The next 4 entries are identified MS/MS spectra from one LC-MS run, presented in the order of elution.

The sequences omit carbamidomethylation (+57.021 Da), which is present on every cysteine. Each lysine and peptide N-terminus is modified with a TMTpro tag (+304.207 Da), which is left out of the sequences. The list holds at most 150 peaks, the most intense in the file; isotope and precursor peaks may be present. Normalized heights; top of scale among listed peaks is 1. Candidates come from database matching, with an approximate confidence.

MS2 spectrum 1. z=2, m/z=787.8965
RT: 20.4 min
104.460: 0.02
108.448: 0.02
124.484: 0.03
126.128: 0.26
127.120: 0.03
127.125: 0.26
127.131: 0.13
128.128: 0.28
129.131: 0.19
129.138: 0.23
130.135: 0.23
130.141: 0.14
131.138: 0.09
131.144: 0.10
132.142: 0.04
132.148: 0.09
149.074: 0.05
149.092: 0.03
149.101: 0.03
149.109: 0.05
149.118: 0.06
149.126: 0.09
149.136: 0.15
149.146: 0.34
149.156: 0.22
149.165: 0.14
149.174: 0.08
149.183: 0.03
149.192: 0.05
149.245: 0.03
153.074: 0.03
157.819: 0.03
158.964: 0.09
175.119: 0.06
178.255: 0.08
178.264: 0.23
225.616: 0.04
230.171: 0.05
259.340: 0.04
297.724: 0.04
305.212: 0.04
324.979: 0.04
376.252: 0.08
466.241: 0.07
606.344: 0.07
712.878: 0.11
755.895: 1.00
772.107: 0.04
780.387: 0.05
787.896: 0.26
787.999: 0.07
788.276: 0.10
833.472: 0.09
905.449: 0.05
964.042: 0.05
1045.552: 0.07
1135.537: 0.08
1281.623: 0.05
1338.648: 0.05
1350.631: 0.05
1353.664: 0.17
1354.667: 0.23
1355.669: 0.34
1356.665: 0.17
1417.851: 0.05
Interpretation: ATEQVM[Oxidation]EYQR
Posterior probability: 0.90
PTMs: oxidation on M6; Elemental formula: C60[13C]7H108N16[15N]2O23S; Monoisotopic mass: 1573.7731 Da; Neutral mass: 1573.778 Da
Assigned peaks: parent-CH4SO^2 = 755.895 | tag reporter = 128.128 | tag reporter = 127.125 | tag reporter = 126.128 | parent^2 = 787.896 | tag reporter = 129.138 | tag reporter = 130.135 | tag reporter = 129.131 | tag reporter = 130.141 | tag reporter = 127.131 | tag reporter = 131.144 | tag reporter = 131.138 | tag reporter = 132.148 | b5 = 833.472 | b1 = 376.252 | y9-CH4SO = 1135.537 | b3 = 606.344 | b7-CH4SO = 1045.552 | y3 = 466.241 | y1 = 175.119 | y7-CH4SO = 905.449 | tag reporter = 132.142 | whole tag = 305.212 | tag reporter = 127.120

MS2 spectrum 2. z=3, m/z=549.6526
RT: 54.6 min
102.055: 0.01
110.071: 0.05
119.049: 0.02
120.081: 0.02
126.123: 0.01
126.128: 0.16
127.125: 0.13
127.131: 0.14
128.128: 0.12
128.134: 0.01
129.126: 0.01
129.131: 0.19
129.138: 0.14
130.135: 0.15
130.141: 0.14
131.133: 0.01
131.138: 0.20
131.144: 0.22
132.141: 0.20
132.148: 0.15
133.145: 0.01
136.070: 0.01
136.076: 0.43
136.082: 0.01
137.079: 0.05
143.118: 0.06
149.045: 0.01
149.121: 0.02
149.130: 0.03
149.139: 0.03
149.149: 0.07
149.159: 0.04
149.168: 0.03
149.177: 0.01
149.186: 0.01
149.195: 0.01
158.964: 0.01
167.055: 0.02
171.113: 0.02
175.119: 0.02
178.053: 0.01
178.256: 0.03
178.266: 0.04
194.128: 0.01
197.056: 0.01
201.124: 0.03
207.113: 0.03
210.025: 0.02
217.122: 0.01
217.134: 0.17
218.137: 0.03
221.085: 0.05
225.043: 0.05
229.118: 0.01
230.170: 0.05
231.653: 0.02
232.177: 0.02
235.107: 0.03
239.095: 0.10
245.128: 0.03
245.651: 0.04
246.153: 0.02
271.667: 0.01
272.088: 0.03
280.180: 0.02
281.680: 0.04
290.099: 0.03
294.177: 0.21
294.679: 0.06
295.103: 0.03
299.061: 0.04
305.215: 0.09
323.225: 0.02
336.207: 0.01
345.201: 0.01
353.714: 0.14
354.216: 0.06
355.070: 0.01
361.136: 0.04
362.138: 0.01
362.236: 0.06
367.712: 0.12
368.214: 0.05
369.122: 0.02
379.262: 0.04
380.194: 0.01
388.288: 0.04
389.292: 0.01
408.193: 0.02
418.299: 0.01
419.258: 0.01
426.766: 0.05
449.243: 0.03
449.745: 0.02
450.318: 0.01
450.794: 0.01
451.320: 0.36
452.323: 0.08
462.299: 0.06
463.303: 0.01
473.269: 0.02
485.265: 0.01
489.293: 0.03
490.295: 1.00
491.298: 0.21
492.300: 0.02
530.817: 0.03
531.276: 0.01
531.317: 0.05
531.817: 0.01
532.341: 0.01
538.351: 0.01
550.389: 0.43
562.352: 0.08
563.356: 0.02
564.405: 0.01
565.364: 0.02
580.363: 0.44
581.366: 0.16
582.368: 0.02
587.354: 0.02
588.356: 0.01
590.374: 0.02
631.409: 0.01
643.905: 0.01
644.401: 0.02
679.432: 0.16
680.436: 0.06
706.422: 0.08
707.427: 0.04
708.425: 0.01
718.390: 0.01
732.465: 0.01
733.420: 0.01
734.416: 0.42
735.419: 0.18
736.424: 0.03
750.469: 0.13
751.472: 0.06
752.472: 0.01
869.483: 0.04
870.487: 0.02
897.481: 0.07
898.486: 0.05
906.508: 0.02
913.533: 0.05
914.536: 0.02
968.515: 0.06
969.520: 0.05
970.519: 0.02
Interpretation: GQPFYAVEK
Posterior probability: 0.99
PTMs: only the fixed ones; Elemental formula: C65[13C]14H121N13[15N]4O20; Monoisotopic mass: 1645.9325 Da; Neutral mass: 1645.936 Da
Assigned peaks: b2 = 490.295 | y2 = 580.363 | immonium Y = 136.076 | b4 = 734.416 | y1 = 451.320 | tag reporter = 131.144 | b2 iso1 = 491.298 | tag reporter = 132.141 | tag reporter = 131.138 | tag reporter = 129.131 | b4 iso1 = 735.419 | internal-PF-CO = 217.134 | tag reporter = 126.128 | y2 iso1 = 581.366 | y3 = 679.432 | tag reporter = 132.148 | tag reporter = 130.135 | tag reporter = 127.131 | tag reporter = 130.141 | tag reporter = 129.138 | tag reporter = 127.125 | y4 = 750.469 | tag reporter = 128.128 | whole tag = 305.215 | y2-H2O = 562.352 | y1 iso1 = 452.323 | a4 = 706.422 | b5 = 897.481 | b6 = 968.515 | b1 = 362.236 | internal-AV-CO = 143.118 | y4 iso1 = 751.472 | a2 = 462.299 | y3 iso1 = 680.436 | immonium Y iso1 = 137.079 | y5 = 913.533 | b5 iso1 = 898.486 | b6 iso1 = 969.520 | a4 iso1 = 707.427 | a5 = 869.483 | y2-H2O^2 = 281.680 | internal-YA = 235.107 | internal-VE-CO = 201.124 | b4 iso2 = 736.424 | internal-YA-CO = 207.113 | internal-PF = 245.128 | internal-PF-CO iso1 = 218.137 | a5 iso1 = 870.487 | y2 iso2 = 582.368 | b2 iso2 = 492.300 | immonium F = 120.081 | y5 iso1 = 914.536 | internal-AV = 171.113 | b2-NH3 = 473.269 | internal-PFY = 408.193 | y2-H2O iso1 = 563.356 | b6 iso2 = 970.519 | y4 iso2 = 752.472 | tag reporter = 128.134 | tag reporter = 131.133 | tag reporter = 129.126 | immonium E = 102.055 | internal-VE = 229.118 | a2 iso1 = 463.303 | y4-H2O = 732.465 | a4 iso2 = 708.425 | tag reporter = 133.145 | tag reporter = 126.123

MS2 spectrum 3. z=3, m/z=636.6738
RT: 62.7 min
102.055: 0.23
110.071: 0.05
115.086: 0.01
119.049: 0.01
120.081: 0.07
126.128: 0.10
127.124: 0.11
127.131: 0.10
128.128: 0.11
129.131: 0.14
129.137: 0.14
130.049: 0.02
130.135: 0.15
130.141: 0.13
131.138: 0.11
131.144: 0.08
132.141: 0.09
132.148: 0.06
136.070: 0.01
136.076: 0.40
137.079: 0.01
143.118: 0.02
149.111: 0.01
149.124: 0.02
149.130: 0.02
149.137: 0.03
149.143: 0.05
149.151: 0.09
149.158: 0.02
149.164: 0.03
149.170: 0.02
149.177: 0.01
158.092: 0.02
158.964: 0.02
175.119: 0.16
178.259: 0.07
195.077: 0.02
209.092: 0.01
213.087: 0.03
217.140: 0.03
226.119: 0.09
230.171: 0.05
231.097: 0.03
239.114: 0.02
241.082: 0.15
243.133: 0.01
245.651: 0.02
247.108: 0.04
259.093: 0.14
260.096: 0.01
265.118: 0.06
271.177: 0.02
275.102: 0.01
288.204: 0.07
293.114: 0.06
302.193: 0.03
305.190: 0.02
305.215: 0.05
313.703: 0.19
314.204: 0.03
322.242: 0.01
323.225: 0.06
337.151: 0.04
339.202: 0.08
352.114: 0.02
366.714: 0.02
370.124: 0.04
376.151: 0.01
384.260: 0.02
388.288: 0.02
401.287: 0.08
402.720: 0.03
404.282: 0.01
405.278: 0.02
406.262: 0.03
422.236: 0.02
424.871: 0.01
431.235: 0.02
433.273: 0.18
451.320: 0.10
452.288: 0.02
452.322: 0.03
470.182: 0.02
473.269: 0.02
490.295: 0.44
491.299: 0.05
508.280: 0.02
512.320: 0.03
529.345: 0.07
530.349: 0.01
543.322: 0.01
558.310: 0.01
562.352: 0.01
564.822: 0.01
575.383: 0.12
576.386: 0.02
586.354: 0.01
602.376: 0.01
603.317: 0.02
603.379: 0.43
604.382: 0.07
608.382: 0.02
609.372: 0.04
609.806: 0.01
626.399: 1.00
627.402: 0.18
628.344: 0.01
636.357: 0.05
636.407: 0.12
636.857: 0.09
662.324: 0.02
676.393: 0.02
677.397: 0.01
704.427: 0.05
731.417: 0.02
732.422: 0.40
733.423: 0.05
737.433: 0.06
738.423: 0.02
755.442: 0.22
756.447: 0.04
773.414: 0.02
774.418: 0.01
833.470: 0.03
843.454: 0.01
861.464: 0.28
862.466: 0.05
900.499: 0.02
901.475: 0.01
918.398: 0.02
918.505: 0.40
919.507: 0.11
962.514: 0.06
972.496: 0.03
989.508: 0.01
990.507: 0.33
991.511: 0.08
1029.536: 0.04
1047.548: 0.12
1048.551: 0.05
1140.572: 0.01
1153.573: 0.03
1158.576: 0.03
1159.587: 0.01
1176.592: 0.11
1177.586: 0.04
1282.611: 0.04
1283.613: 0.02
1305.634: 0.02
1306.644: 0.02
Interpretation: QGLEEEYEPQLLR
Posterior probability: 0.99
PTMs: only the fixed ones; Elemental formula: C78[13C]7H135N19[15N]2O28; Monoisotopic mass: 1906.9961 Da; Neutral mass: 1907.000 Da
Assigned peaks: y5 = 626.399 | b2 = 490.295 | b3 = 603.379 | b4 = 732.422 | immonium Y = 136.076 | y7 = 918.505 | b6 = 990.507 | b5 = 861.464 | immonium E = 102.055 | y6 = 755.442 | y5^2 = 313.703 | y5 iso1 = 627.402 | b1 = 433.273 | y1 = 175.119 | internal-EE-H2O = 241.082 | tag reporter = 130.135 | internal-EE = 259.093 | tag reporter = 129.131 | tag reporter = 129.137 | tag reporter = 130.141 | y8 = 1047.548 | a3 = 575.383 | tag reporter = 128.128 | y7 iso1 = 919.507 | tag reporter = 127.124 | tag reporter = 131.138 | y9 = 1176.592 | tag reporter = 126.128 | tag reporter = 127.131 | internal-PQ = 226.119 | tag reporter = 132.141 | tag reporter = 131.144 | b6 iso1 = 991.511 | y3 = 401.287 | internal-PQL = 339.202 | y4 = 529.345 | y2 = 288.204 | b3 iso1 = 604.382 | tag reporter = 132.148 | y6-H2O = 737.433 | internal-EY = 293.114 | internal-EY-CO = 265.118 | a6 = 962.514 | y8 iso1 = 1048.551 | whole tag = 305.215 | b5 iso1 = 862.466 | a4 = 704.427 | b2 iso1 = 491.299 | b4 iso1 = 733.423 | y6 iso1 = 756.447 | y5-NH3 = 609.372 | y9 iso1 = 1177.586 | b8 = 1282.611 | y8-H2O = 1029.536 | y4-NH3 = 512.320 | internal-EE-CO = 231.097 | b6-H2O = 972.496 | b7 = 1153.573 | y5^2 iso1 = 314.204 | y9-H2O = 1158.576 | a5 = 833.470 | y10 = 1305.634 | a1 = 405.278 | y5-NH3^2 = 305.190 | a3 iso1 = 576.386 | y2-NH3 = 271.177 | y7-H2O = 900.499 | y3-NH3 = 384.260 | y1-NH3 = 158.092 | b8 iso1 = 1283.613 | y10 iso1 = 1306.644 | b2-NH3 = 473.269 | internal-PQLL = 452.288 | y9-H2O iso1 = 1159.587 | b3-NH3 = 586.354 | internal-EE iso1 = 260.096 | immonium Y iso1 = 137.079 | y4 iso1 = 530.349 | internal-EY-H2O = 275.102 | b5-H2O = 843.454 | y7-NH3 = 901.475 | internal-LE = 243.133

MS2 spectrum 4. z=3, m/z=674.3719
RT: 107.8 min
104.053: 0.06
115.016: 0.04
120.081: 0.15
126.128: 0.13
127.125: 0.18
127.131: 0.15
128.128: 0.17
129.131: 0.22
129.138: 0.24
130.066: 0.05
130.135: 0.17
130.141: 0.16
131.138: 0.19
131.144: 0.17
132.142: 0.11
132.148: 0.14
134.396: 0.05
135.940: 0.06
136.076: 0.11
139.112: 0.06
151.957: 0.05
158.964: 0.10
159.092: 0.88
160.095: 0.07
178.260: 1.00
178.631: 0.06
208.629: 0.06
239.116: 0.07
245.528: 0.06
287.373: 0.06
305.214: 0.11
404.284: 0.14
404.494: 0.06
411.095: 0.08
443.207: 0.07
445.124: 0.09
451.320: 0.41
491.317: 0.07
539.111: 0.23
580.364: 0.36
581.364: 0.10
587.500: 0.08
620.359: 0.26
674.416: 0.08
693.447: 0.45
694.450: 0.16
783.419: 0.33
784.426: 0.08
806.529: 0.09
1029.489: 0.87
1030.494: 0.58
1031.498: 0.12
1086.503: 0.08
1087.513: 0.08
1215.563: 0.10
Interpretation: VSEYMDWILEK
Posterior probability: 0.99
PTMs: only the fixed ones; Elemental formula: C81[13C]14H147N15[15N]4O26S; Monoisotopic mass: 2020.0836 Da; Neutral mass: 2020.094 Da
Assigned peaks: immonium W = 159.092 | b6 = 1029.489 | b6 iso1 = 1030.494 | y3 = 693.447 | y1 = 451.320 | y2 = 580.364 | b4 = 783.419 | b3 = 620.359 | tag reporter = 129.138 | tag reporter = 129.131 | tag reporter = 131.138 | tag reporter = 127.125 | tag reporter = 128.128 | tag reporter = 130.135 | tag reporter = 131.144 | y3 iso1 = 694.450 | tag reporter = 130.141 | tag reporter = 127.131 | b1 = 404.284 | tag reporter = 132.148 | tag reporter = 126.128 | b6 iso2 = 1031.498 | immonium Y = 136.076 | tag reporter = 132.142 | whole tag = 305.214 | b7 = 1215.563 | y2 iso1 = 581.364 | y4 = 806.529 | b4 iso1 = 784.426 | immonium W iso1 = 160.095 | b2 = 491.317 | immonium M = 104.053

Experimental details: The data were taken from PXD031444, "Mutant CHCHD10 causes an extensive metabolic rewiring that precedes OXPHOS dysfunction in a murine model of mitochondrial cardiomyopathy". The sample was prepared from Mus musculus. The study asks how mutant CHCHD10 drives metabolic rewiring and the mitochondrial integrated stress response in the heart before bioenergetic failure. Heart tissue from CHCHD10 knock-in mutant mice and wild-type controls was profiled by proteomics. The sample: material: heart. Digestion protease: trypsin. Note that the data were acquired on Orbitrap Fusion Lumos with HCD fragmentation.